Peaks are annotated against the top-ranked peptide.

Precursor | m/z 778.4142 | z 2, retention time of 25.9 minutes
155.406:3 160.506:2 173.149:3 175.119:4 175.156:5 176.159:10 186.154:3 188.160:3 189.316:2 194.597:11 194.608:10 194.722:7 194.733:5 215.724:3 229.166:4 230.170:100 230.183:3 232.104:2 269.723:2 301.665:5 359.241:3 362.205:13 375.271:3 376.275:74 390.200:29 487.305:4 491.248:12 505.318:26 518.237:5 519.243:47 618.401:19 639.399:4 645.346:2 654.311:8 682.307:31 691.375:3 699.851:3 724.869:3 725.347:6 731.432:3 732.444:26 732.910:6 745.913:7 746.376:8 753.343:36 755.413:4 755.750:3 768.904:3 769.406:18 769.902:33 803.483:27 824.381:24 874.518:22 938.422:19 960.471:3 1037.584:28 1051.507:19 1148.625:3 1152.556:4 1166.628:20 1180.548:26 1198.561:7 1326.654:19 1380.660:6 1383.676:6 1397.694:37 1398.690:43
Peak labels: 376.275 is y1+ +K[TMT6plex], 505.318 is y2+ +E, 618.401 is y3+ +L, 732.444 is y4+ +N, 803.483 is y5+ +A, 874.518 is y6+ +A, 1037.584 is y7+ +Y, 1166.628 is y8+ +E, 390.200 is b1+ +[TMT6plex]-C[Carbamidomethyl], 519.243 is b2+ +E, 682.307 is b3+ +Y, 753.343 is b4+ +A, 824.381 is b5+ +A, 938.422 is b6+ +N, 1051.507 is b7+ +L, 1180.548 is b8+ +E, 487.305 is y2-H2O+, 362.205 is a1+, 491.248 is a2+, 654.311 is a3+, 725.347 is a4+, 1152.556 is a8+, 769.406 is precursor-H2O++, 769.902 is precursor-NH3++, 230.170 is tag ion
Possible sequences:
- [TMT6plex]-C[Carbamidomethyl]EYAANLEK[TMT6plex] (99%)
Mods: a TMT 6/10/11-plex tag on the N-terminus, carbamidomethylation on C1 and a TMT 6/10/11-plex tag on K9 | Molecular formula: C62[13C]8H112N14[15N]2O21S | Monoisotopic mass: 1554.8118 Da | Mass error: +1.3 ppm | Matched intensity: 71% | Backbone bonds with an ion: 8 of 8 | Species: Oceanidesulfovibrio marinus | Observed mass: 1554.814 Da | Residues whose order the peaks leave open: none

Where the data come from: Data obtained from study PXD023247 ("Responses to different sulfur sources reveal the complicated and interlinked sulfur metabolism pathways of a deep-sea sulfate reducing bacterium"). Sample: Oceanidesulfovibrio marinus. Sample details: run type: fraction series; strain: CS1; material: cells. The proteins had been digested by trypsin. Fragmentation: HCD; instrument: Q Exactive Plus.